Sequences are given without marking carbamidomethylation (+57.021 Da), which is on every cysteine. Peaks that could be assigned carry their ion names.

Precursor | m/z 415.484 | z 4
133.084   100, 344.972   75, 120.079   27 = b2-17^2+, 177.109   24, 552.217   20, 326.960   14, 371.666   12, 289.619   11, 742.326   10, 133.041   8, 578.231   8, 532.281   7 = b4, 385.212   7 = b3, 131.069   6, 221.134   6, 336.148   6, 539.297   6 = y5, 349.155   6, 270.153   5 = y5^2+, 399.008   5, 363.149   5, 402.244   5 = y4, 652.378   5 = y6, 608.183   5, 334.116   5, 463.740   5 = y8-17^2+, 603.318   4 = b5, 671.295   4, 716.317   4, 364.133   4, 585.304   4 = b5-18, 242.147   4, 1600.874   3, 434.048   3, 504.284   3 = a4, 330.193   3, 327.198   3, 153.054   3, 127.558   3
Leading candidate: RVEFALQYIHGIGR
Reliability: fairly confident
Mods: none
Matched intensity: 18%
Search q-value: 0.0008
Precursor neutral mass: 1657.907 Da

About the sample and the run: Experimental condition: organism: Nicotiana benthamiana. Protease for the digest: trypsin. Spectra from Orbitrap Exploris 480, fragmentation method HCD.